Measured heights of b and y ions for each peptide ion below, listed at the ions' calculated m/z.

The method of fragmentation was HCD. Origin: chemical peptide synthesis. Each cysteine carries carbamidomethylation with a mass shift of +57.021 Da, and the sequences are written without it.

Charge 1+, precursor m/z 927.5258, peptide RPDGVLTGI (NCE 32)
[254.161, 385] [b2]
[290.171, 17] [y3]
[369.188, 1000] [b3]
[426.210, 26] [b4]
[525.278, 26] [b5]
[638.362, 34] [b6]
[739.410, 17] [b7]
[771.425, 45] [y8]
[796.431, 46] [b8]

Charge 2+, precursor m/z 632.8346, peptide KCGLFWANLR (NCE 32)
[175.119, 157] [y1]
[288.203, 31] [y2]
[289.133, 172] [b2]
[346.154, 27] [b3]
[402.246, 54] [y3]
[459.238, 62] [b4]
[473.283, 209] [y4]
[568.787, 31] [y9++]
[606.307, 47] [b5]
[659.362, 377] [y5]
[792.386, 29] [b6]
[806.431, 561] [y6]
[863.423, 18] [b7]
[919.515, 128] [y7]
[976.536, 831] [y8]
[1090.550, 11] [b9]
[1136.567, 1000] [y9]

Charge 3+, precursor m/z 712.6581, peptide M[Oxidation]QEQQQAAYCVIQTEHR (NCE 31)
[175.119, 216] [y1]
[276.101, 320] [b2]
[312.178, 338] [y2]
[335.667, 33] [y5++]
[392.209, 118] [y6++]
[405.144, 220] [b3]
[441.220, 123] [y3]
[441.743, 45] [y7++]
[521.759, 144] [y8++]
[533.202, 163] [b4]
[542.268, 496] [y4]
[603.290, 162] [y9++]
[638.809, 89] [y10++]
[661.261, 156] [b5]
[670.327, 820] [y5]
[674.327, 136] [y11++]
[738.357, 73] [y12++]
[783.411, 1000] [y6]
[789.320, 115] [b6]
[802.386, 71] [y13++]
[860.357, 136] [b7]
[866.415, 62] [y14++]
[882.479, 538] [y7]
[930.937, 94] [y15++]
[931.394, 282] [b8]
[1042.510, 619] [y8]
[1094.457, 74] [b9]
[1205.573, 362] [y9]
[1254.488, 18] [b10]
[1276.610, 204] [y10]
[1347.647, 113] [y11]
[1475.706, 43] [y12]
[1603.765, 13] [y13]

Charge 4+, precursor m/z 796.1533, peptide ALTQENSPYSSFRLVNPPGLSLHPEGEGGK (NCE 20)
[185.128, 326] [b2]
[261.156, 43] [y3]
[286.176, 170] [b3]
[405.691, 56] [y8++]
[414.235, 84] [b4]
[543.277, 187] [b5]
[619.671, 97] [y18+++]
[639.328, 69] [y13++]
[657.320, 80] [b6]
[668.694, 85] [y19+++]
[673.315, 182] [y7]
[687.854, 361] [y14++]
[697.704, 61] [y20+++]
[726.715, 117] [y21+++]
[741.355, 96] [b13++]
[744.352, 130] [b7]
[744.876, 271] [y15++]
[794.410, 41] [y16++]
[797.897, 70] [b14++]
[810.374, 55] [y8]
[813.420, 1000] [y23+++]
[837.099, 50] [b23+++]
[842.431, 622] [y24+++]
[847.431, 59] [b15++]
[850.952, 36] [y17++]
[880.445, 681] [y25+++]
[904.452, 48] [b16++]
[923.458, 617] [y9]
[923.459, 617] [y26+++]
[966.146, 230] [y27+++]
[974.486, 34] [b27+++]
[999.828, 293] [y28+++]
[1010.490, 59] [y10]
[1277.648, 53] [y13]
[1325.601, 32] [b12]
[1374.701, 32] [y14]